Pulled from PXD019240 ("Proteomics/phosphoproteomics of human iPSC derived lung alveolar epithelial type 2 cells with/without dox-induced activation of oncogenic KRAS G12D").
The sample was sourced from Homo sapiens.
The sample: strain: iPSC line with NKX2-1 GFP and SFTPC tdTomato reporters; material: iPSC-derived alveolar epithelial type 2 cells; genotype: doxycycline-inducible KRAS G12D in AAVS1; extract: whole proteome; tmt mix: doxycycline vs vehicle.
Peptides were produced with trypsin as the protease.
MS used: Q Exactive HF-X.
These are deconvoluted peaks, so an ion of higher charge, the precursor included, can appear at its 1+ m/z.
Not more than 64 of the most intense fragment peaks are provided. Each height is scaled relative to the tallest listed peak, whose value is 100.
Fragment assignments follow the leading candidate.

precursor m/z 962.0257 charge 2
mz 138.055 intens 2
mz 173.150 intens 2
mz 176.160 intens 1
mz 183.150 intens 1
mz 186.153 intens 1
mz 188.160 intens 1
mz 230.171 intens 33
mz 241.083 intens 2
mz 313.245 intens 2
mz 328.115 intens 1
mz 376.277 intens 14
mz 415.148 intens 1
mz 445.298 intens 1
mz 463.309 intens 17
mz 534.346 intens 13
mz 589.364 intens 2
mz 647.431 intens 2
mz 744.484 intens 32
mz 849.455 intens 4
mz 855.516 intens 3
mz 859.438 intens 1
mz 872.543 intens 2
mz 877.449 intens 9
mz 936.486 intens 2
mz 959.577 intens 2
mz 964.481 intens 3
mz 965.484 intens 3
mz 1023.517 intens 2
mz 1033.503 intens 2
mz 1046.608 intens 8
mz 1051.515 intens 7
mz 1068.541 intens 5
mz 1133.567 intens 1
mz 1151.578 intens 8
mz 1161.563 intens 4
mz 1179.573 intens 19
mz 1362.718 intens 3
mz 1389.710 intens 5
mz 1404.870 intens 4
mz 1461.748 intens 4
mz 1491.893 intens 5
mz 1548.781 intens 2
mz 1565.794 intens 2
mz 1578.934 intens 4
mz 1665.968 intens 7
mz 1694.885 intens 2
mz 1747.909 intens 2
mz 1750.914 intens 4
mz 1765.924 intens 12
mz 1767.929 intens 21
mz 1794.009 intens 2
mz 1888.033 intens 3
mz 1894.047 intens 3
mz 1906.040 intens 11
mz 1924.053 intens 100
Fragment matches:
ion	m/z
y1	376.277
y2	463.309
y3	534.346
y4	647.431
y5	744.484
y6	872.543
y7	959.577
y8	1046.608
y13	1794.009
b6	877.449
b7	964.481
b8	1051.515
b9	1179.573
b11	1389.710
y2-H2O	445.298
y6-NH3	855.516
b2-H2O	241.083
b3-H2O	328.115
b4-H2O	415.148
b6-H2O	859.438
b8-H2O	1033.503
b9-H2O	1161.563
a6	849.455
a7	936.486
a8	1023.517
a9	1151.578
whole tag	230.171
Call: (ac)-SESSSK(tmt)SSQPLASK(tmt)
Probability correct: 0.99
Next best: none found
Monoisotopic mass: 1922.0362 Da
Precursor mass error: +0.3 ppm
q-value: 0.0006
Source protein: High mobility group protein HMG-I/HMG-Y (HMGA1, P17096)
Protein's organism: Homo sapiens